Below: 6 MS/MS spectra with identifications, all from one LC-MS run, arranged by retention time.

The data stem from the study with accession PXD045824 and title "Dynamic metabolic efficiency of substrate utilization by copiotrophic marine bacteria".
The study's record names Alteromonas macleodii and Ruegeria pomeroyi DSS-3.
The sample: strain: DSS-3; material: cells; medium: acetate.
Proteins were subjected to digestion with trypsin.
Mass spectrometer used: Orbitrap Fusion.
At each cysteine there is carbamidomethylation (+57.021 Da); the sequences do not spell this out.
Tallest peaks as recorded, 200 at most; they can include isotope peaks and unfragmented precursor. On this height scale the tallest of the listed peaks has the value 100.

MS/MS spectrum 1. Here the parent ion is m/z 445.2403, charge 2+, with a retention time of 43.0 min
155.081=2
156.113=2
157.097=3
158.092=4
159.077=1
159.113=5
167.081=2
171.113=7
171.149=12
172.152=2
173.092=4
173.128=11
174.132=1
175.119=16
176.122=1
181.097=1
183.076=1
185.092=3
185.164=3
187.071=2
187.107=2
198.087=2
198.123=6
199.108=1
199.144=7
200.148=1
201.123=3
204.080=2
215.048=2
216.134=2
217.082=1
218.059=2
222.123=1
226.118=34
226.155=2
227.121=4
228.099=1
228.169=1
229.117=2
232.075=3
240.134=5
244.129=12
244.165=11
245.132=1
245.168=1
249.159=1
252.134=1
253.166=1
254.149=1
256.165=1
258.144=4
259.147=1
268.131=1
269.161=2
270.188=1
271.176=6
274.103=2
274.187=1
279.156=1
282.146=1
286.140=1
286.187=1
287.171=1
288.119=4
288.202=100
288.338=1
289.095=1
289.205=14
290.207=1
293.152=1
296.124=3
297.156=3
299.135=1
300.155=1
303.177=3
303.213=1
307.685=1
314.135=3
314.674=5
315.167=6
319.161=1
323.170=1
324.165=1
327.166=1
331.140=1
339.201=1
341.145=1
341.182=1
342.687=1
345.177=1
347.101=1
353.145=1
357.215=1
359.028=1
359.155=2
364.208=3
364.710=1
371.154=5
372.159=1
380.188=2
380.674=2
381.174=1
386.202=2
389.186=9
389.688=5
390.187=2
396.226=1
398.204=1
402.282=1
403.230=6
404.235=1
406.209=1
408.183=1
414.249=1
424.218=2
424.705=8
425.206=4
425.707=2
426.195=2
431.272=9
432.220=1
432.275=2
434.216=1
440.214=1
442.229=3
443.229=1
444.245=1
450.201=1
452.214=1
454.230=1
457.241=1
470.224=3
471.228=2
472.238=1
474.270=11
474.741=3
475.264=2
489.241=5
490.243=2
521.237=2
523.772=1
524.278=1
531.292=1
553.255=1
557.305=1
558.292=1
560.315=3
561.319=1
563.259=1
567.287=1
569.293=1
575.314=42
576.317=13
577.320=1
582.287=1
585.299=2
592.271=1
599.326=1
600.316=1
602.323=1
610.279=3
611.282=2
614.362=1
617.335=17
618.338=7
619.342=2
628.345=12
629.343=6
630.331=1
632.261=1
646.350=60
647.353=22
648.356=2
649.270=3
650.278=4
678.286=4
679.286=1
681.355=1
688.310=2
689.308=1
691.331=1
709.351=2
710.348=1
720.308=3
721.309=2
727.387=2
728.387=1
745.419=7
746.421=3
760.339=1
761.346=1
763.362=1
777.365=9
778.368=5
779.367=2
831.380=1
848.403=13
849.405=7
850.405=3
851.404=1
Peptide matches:
1. GSVATADLR	0.99
Matched intensity: 55%
Bond coverage: 7 of 8
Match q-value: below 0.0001
Measured neutral mass: 888.466 Da
Order not shown by the fragments: G1-S2
Annotation: 175.12 = y1 +R, 288.20 = y2 +L, 403.23 = y3 +D, 474.27 = y4 +A, 575.31 = y5 +T, 646.35 = y6 +A, 745.42 = y7 +V, 244.13 = b3 +GSV, 315.17 = b4 +A, 158.09 = y1-NH3, 271.18 = y2-NH3, 386.20 = y3-NH3, 457.24 = y4-NH3, 557.31 = y5-H2O, 558.29 = y5-NH3, 279.16 = y5-H2O²⁺, 628.35 = y6-H2O, 314.67 = y6-H2O²⁺, 364.21 = y7-H2O²⁺, 226.12 = b3-H2O, 297.16 = b4-H2O, 398.20 = b5-H2O, 216.13 = a3, 287.17 = a4, 155.08 = int. AT-H2O, 159.08 = int. AD-CO, 159.11 = int. SV-CO, 171.11 = int. VA, 173.09 = int. AT, 187.07 = int. AD, 187.11 = int. SV, 201.12 = int. DL-CO, 229.12 = int. DL, 288.12 = int. TAD, 300.16 = int. ADL, 359.16 = int. ATAD, 176.12 = y1 13C, 227.12 = b3-H2O 13C, 245.13 = b3 13C, 289.21 = y2 13C, 290.21 = y2 13C2, 364.71 = y7-H2O²⁺ 13C, 404.24 = y3 13C, 576.32 = y5 13C, 577.32 = y5 13C2, 629.34 = y6-H2O 13C, 647.35 = y6 13C, 648.36 = y6 13C2, 746.42 = y7 13C
Likely co-fragmented peptide: EKPSEGVVVACGEGARK (4+, m/z 443.98): 258.14 = b2, 303.21 = y2, 431.27 = y4, 442.23 = b4, 560.32 = y5, 617.34 = y6, 777.37 = y7, 848.40 = y8

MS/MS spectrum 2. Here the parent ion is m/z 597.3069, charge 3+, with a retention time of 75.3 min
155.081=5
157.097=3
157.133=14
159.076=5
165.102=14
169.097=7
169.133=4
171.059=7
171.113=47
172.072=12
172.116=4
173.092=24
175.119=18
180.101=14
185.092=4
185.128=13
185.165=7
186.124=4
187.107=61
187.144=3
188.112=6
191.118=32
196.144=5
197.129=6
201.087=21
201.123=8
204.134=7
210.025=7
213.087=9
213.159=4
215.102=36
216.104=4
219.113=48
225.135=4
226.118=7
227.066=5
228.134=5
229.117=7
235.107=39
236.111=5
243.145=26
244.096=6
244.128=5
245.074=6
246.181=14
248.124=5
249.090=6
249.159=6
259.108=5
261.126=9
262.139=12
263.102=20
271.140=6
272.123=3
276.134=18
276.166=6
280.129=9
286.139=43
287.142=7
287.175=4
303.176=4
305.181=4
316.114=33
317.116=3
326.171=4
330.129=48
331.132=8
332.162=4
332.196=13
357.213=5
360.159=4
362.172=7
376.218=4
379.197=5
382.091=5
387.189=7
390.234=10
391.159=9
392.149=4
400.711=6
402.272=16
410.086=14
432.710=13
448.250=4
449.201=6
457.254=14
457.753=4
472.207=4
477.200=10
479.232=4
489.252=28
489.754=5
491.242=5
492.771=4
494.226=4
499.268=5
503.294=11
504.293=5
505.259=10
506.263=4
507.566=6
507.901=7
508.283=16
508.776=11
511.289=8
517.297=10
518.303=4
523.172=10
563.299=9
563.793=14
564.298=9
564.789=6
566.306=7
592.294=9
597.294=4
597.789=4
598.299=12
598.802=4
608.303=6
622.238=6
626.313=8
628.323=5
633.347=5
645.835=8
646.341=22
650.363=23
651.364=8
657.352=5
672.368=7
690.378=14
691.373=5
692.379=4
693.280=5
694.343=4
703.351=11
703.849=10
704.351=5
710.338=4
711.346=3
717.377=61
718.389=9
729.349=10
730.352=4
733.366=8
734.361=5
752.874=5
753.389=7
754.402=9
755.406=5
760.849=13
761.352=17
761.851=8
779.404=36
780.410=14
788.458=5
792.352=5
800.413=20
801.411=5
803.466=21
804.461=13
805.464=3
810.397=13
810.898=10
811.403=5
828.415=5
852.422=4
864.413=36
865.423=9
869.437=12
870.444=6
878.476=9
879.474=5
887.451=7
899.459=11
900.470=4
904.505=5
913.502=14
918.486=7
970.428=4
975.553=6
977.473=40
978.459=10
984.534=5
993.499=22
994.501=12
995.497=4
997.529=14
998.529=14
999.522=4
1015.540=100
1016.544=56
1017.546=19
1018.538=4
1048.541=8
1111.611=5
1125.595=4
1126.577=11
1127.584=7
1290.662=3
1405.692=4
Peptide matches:
1. GIDVDFQPDLGKDKDK	0.90
Matched intensity: 31%
Bond coverage: 11 of 15
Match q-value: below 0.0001
Measured neutral mass: 1788.899 Da
Order not shown by the fragments: G1-I2, F6-Q7, G11-K12, D15-K16
Annotation: 262.14 = y2 +DK, 390.23 = y3 +K, 505.26 = y4 +D, 690.38 = y6 +GK, 803.47 = y7 +L, 918.49 = y8 +D, 1015.54 = y9 +P, 1290.66 = y11 +FQ, 645.84 = y11²⁺, 1405.69 = y12 +D, 703.35 = y12²⁺, 810.40 = y14²⁺ +DV, 171.11 = b2 +GI, 286.14 = b3 +D, 244.13 = y2-H2O, 187.11 = y3-NH3²⁺, 672.37 = y6-H2O, 997.53 = y9-H2O, 499.27 = y9-H2O²⁺, 1125.60 = y10-H2O, 1126.58 = y10-NH3, 563.30 = y10-H2O²⁺, 563.79 = y10-NH3²⁺, 694.34 = y12-H2O²⁺, 326.17 = int. PDL, 330.13 = int. DVD, 362.17 = int. VDF, 391.16 = int. DFQ, 477.20 = int. DVDF, 511.29 = int. PDLGK, 626.31 = int. PDLGKD, 172.12 = b2 13C, 287.14 = b3 13C, 331.13 = int. DVD 13C, 506.26 = y4 13C, 564.30 = y10-NH3²⁺ 13C, 703.85 = y12²⁺ 13C, 704.35 = y12²⁺ 13C2, 810.90 = y14²⁺ 13C, 811.40 = y14²⁺ 13C2, 998.53 = y9-H2O 13C, 1016.54 = y9 13C, 1017.55 = y9 13C2, 1127.58 = y10-NH3 13C
Likely co-fragmented peptide: AEDVEFSLQR (2+, m/z 597.29): 175.12 = y1, 201.09 = b2, 303.18 = y2, 316.11 = b3, 503.29 = y4, 650.36 = y5, 779.40 = y6, 878.48 = y7, 993.50 = y8

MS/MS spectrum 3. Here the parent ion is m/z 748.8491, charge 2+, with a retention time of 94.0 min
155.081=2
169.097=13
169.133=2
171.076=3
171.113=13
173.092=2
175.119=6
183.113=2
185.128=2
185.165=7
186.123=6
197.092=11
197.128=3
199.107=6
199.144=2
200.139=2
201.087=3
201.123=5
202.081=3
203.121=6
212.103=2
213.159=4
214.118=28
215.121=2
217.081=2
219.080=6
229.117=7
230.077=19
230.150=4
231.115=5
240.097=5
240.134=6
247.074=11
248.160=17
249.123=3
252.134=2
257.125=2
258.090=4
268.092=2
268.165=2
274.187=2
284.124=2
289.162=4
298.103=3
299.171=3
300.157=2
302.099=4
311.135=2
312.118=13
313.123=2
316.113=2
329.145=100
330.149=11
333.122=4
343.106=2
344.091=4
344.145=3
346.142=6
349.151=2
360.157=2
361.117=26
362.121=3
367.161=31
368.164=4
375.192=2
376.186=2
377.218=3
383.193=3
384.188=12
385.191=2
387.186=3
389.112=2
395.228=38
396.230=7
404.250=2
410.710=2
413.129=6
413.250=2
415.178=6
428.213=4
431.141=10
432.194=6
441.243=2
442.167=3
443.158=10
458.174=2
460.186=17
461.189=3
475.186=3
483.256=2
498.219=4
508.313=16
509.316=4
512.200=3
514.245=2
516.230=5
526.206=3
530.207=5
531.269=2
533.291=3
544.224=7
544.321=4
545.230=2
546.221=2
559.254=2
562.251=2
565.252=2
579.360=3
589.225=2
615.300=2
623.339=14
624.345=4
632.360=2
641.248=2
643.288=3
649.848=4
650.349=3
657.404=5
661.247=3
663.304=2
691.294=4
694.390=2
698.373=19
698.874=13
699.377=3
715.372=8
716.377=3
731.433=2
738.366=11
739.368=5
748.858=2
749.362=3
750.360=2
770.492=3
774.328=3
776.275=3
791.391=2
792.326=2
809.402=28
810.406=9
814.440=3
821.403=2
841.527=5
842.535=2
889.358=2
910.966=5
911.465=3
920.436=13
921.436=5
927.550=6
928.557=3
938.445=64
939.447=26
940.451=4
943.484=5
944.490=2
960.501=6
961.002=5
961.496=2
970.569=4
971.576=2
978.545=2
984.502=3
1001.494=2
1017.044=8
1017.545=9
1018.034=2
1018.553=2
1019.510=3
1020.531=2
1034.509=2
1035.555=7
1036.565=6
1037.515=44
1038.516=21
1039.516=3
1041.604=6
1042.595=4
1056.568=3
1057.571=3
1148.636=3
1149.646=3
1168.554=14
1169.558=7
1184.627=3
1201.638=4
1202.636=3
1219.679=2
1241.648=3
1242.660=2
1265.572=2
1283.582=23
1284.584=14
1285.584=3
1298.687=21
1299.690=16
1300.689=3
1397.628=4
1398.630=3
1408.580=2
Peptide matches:
1. VNDMVEADDIFTK	0.99
Matched intensity: 59%
Bond coverage: 11 of 12
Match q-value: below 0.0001
Measured neutral mass: 1495.684 Da
Order not shown by the fragments: T12-K13
Annotation: 248.16 = y2 +TK, 395.23 = y3 +F, 508.31 = y4 +I, 623.34 = y5 +D, 738.37 = y6 +D, 809.40 = y7 +A, 938.45 = y8 +E, 1037.52 = y9 +V, 1168.55 = y10 +M, 1283.58 = y11 +D, 1397.63 = y12 +N, 214.12 = b2 +VN, 329.15 = b3 +D, 460.19 = b4 +M, 559.25 = b5 +V, 230.15 = y2-H2O, 377.22 = y3-H2O, 791.39 = y7-H2O, 920.44 = y8-H2O, 1019.51 = y9-H2O, 1265.57 = y11-H2O, 197.09 = b2-NH3, 311.14 = b3-H2O, 312.12 = b3-NH3, 443.16 = b4-NH3, 186.12 = a2, 432.19 = a4, 173.09 = int. EA-CO, 201.09 = int. EA, 201.12 = int. VE-CO, 202.08 = int. ND-CO, 203.12 = int. MV-CO, 219.08 = int. DM-CO, 229.12 = int. VE, 230.08 = int. ND, 231.12 = int. MV, 247.07 = int. DM, 249.12 = int. FT, 298.10 = int. EAD-H2O, 300.16 = int. VEA, 302.10 = int. ADD, 316.11 = int. EAD, 344.15 = int. DDI, 346.14 = int. DMV, 360.16 = int. MVE, 361.12 = int. NDM, 376.19 = int. DIF, 431.14 = int. EADD, 475.19 = int. DMVE, 215.12 = b2 13C, 313.12 = b3-NH3 13C, 330.15 = b3 13C, 362.12 = int. NDM 13C, 396.23 = y3 13C, 461.19 = b4 13C, 509.32 = y4 13C, 624.35 = y5 13C, 739.37 = y6 13C, 810.41 = y7 13C, 921.44 = y8-H2O 13C, 939.45 = y8 13C, 940.45 = y8 13C2, 1038.52 = y9 13C, 1039.52 = y9 13C2, 1169.56 = y10 13C, 1284.58 = y11 13C, 1285.58 = y11 13C2, 1398.63 = y12 13C
Likely co-fragmented peptide: AALGGAIEVPTIDGGR (2+, m/z 748.91): 175.12 = y1, 289.16 = y3, 441.24 = b6, 715.37 = y7, 814.44 = y8, 943.48 = y9, 1056.57 = y10, 1184.63 = y12, 1241.65 = y13

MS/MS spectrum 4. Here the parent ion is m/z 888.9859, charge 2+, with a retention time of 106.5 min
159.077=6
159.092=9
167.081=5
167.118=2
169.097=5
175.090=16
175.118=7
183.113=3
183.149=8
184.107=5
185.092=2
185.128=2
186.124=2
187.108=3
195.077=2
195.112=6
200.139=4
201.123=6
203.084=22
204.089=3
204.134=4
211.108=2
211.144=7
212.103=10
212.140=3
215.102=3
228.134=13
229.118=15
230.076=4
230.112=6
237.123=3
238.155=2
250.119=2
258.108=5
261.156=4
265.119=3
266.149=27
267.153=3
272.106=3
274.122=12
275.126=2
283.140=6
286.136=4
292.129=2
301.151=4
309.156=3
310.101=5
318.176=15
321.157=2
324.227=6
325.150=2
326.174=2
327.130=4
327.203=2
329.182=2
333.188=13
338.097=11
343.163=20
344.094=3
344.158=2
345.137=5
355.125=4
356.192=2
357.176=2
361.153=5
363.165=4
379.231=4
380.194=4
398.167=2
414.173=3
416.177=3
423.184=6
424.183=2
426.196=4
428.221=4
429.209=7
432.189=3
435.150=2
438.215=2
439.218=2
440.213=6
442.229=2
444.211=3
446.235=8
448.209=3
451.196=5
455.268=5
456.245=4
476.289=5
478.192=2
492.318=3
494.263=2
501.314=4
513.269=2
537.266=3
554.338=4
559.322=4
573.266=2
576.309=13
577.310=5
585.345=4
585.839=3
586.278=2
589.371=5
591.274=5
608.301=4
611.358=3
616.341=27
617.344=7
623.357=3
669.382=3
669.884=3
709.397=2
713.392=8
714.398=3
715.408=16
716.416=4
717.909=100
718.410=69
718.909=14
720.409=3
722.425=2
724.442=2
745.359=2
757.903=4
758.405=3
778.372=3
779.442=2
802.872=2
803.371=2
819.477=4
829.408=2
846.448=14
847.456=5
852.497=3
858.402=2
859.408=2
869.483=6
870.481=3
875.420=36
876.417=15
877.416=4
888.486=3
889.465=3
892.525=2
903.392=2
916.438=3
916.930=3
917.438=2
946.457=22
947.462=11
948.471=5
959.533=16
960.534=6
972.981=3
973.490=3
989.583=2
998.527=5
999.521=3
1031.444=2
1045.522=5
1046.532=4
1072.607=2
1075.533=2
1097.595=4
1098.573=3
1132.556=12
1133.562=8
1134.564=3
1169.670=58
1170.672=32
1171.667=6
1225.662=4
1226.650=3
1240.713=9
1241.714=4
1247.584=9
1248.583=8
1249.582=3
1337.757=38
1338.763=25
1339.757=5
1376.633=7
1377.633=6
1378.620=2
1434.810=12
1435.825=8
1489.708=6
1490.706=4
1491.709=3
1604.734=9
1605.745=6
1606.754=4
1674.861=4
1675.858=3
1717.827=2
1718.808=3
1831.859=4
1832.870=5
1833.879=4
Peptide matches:
1. IDNPPAPILMVGLQGGGK	0.99
Matched intensity: 54%
Bond coverage: 15 of 17
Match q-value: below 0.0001
Measured neutral mass: 1775.957 Da
Order not shown by the fragments: I1-D2, G17-K18
Annotation: 204.13 = y2 +GK, 261.16 = y3 +G, 318.18 = y4 +G, 446.24 = y5 +Q, 559.32 = y6 +L, 616.34 = y7 +G, 715.41 = y8 +V, 846.45 = y9 +M, 959.53 = y10 +L, 1072.61 = y11 +I, 1169.67 = y12 +P, 1240.71 = y13 +A, 1337.76 = y14 +P, 669.38 = y14²⁺, 1434.81 = y15 +P, 717.91 = y15²⁺, 229.12 = b2 +ID, 343.16 = b3 +N, 440.21 = b4 +P, 537.27 = b5 +P, 608.30 = b6 +A, 186.12 = y2-H2O, 187.11 = y2-NH3, 301.15 = y4-NH3, 429.21 = y5-NH3, 709.40 = y15-NH3²⁺, 211.11 = b2-H2O, 325.15 = b3-H2O, 423.18 = b4-NH3, 591.27 = b6-NH3, 201.12 = a2, 167.12 = int. PP-CO, 169.10 = int. PA, 183.15 = int. PI-CO, 184.11 = int. NP-CO, 195.11 = int. PP, 211.14 = int. PI, 212.10 = int. NP, 230.08 = int. DN, 266.15 = int. PPA, 309.16 = int. NPP, 324.23 = int. PIL, 327.13 = int. DNP, 356.19 = int. GLQG, 379.23 = int. PAPI, 380.19 = int. NPPA, 424.18 = int. DNPP, 455.27 = int. PILM, 476.29 = int. PPAPI, 492.32 = int. PAPIL, 554.34 = int. PILMV, 589.37 = int. PPAPIL, 611.36 = int. PILMVG, 623.36 = int. PAPILM, 267.15 = int. PPA 13C, 617.34 = y7 13C, 669.88 = y14²⁺ 13C, 716.42 = y8 13C, 718.41 = y15²⁺ 13C, 718.91 = y15²⁺ 13C2, 847.46 = y9 13C, 960.53 = y10 13C, 1170.67 = y12 13C, 1171.67 = y12 13C2, 1241.71 = y13 13C, 1338.76 = y14 13C, 1339.76 = y14 13C2, 1435.83 = y15 13C
Likely co-fragmented peptide: MAASAADVINLDLEDSVAPSDKDSAR (3+, m/z 887.76): 175.12 = y1, 203.08 = b2, 274.12 = b3, 333.19 = y3, 361.15 = b4, 432.19 = b5, 576.31 = y5, 778.37 = y7, 875.42 = y8, 946.46 = y9, 1045.52 = y10, 1132.56 = y11, 1247.58 = y12, 1376.63 = y13, 1489.71 = y14, 1604.73 = y15, 1717.83 = y16, 1831.86 = y17

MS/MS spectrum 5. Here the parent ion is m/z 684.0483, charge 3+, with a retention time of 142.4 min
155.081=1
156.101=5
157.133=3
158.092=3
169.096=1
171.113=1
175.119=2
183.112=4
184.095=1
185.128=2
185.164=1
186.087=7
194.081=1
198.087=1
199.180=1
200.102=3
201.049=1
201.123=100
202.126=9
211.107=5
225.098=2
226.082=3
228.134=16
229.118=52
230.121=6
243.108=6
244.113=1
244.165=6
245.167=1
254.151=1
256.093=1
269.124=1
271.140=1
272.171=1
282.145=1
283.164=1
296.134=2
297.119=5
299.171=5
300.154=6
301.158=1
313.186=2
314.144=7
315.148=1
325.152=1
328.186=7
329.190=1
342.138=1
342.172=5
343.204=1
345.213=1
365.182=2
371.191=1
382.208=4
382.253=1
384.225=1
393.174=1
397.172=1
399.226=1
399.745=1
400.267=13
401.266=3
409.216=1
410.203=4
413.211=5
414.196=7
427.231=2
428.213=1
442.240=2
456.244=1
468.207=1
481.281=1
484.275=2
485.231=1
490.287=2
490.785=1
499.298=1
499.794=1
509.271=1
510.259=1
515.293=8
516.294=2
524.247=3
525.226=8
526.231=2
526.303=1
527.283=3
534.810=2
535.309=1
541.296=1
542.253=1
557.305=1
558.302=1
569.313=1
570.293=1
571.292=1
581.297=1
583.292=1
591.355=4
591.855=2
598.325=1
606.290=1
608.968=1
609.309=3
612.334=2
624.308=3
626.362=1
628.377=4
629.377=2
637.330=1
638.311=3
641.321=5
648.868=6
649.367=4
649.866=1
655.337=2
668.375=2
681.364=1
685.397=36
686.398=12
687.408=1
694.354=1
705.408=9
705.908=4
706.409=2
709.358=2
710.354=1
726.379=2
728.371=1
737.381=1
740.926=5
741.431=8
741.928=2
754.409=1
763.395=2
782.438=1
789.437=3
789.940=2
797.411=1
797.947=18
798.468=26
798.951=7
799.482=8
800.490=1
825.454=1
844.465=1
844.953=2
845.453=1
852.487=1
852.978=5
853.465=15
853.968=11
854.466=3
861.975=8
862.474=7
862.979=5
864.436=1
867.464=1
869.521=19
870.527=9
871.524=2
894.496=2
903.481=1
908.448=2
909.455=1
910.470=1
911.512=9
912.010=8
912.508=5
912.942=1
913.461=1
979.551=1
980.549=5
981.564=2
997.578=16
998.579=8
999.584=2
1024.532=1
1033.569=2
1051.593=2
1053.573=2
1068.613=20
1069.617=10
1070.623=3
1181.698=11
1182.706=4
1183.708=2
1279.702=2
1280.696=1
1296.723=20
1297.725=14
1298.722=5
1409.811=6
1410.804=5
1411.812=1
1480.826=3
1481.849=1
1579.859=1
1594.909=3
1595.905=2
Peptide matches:
1. DIVQNAIDLAQALGIDRPK	0.99
Matched intensity: 73%
Bond coverage: 16 of 18
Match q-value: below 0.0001
Measured neutral mass: 2049.123 Da
Order not shown by the fragments: D1-I2, P18-K19
Annotation: 244.17 = y2 +PK, 400.27 = y3 +R, 515.29 = y4 +D, 628.38 = y5 +I, 343.20 = y6²⁺ +G, 399.75 = y7²⁺ +L, 869.52 = y8 +A, 997.58 = y9 +Q, 499.30 = y9²⁺, 1068.61 = y10 +A, 534.81 = y10²⁺, 1181.70 = y11 +L, 591.36 = y11²⁺, 1296.72 = y12 +D, 648.87 = y12²⁺, 1409.81 = y13 +I, 705.41 = y13²⁺, 740.93 = y14²⁺ +A, 797.95 = y15²⁺ +N, 861.98 = y16²⁺ +Q, 911.51 = y17²⁺ +V, 229.12 = b2 +DI, 328.19 = b3 +V, 456.24 = b4 +Q, 570.29 = b5 +N, 641.32 = b6 +A, 754.41 = b7 +I, 382.25 = y3-H2O, 668.38 = y6-NH3, 852.49 = y8-NH3, 980.55 = y9-NH3, 490.29 = y9-H2O²⁺, 1051.59 = y10-NH3, 526.30 = y10-NH3²⁺, 1279.70 = y12-NH3, 789.44 = y15-NH3²⁺, 852.98 = y16-H2O²⁺, 853.47 = y16-NH3²⁺, 211.11 = b2-H2O, 737.38 = b7-NH3, 201.12 = a2, 157.13 = int. AI-CO, 158.09 = int. NA-CO, 171.11 = int. LG, 185.13 = int. AI, 186.09 = int. NA, 200.10 = int. AQ, 228.13 = int. VQ, 243.11 = int. QN, 271.14 = int. AQA, 299.17 = int. NAI, 300.15 = int. AID, 313.19 = int. LAQ, 314.14 = int. QNA, 384.23 = int. LAQA, 399.23 = int. LGID, 413.21 = int. VQNA, 414.20 = int. NAID, 427.23 = int. QNAI, 428.21 = int. DLAQ, 442.24 = int. GIDR, 202.13 = a2 13C, 230.12 = b2 13C, 244.11 = int. QN 13C, 245.17 = y2 13C, 301.16 = int. AID 13C, 315.15 = int. QNA 13C, 329.19 = b3 13C, 401.27 = y3 13C, 490.79 = y9-H2O²⁺ 13C, 516.29 = y4 13C, 535.31 = y10²⁺ 13C, 591.86 = y11²⁺ 13C, 629.38 = y5 13C, 649.37 = y12²⁺ 13C, 649.87 = y12²⁺ 13C2, 705.91 = y13²⁺ 13C, 706.41 = y13²⁺ 13C2, 741.43 = y14²⁺ 13C, 741.93 = y14²⁺ 13C2, 789.94 = y15-NH3²⁺ 13C, 853.97 = y16-NH3²⁺ 13C, 854.47 = y16-NH3²⁺ 13C2, 862.47 = y16²⁺ 13C, 862.98 = y16²⁺ 13C2, 870.53 = y8 13C, 871.52 = y8 13C2, 912.01 = y17²⁺ 13C, 912.51 = y17²⁺ 13C2, 998.58 = y9 13C, 999.58 = y9 13C2, 1069.62 = y10 13C, 1070.62 = y10 13C2, 1182.71 = y11 13C, 1183.71 = y11 13C2, 1280.70 = y12-NH3 13C, 1297.73 = y12 13C, 1298.72 = y12 13C2, 1410.80 = y13 13C, 1411.81 = y13 13C2

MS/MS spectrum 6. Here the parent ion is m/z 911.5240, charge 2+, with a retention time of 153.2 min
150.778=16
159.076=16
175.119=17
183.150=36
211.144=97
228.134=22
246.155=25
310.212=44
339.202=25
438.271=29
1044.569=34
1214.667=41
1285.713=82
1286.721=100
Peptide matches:
1. AGVPLVAGISDLLAALDAR	0.90
Matched intensity: 90%
Bond coverage: 7 of 18
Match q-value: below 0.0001
Measured neutral mass: 1821.033 Da
Order not shown by the fragments: A1-V3, P4-L5, G8-I9, S10-D17
Annotation: 175.12 = y1 +R, 246.16 = y2 +A, 1044.57 = y10, 1214.67 = y12 +GI, 1285.71 = y13 +A, 228.13 = b3 +AGV, 438.27 = b5 +PL, 183.15 = int. PL-CO, 211.14 = int. PL, 310.21 = int. VPL, 1286.72 = y13 13C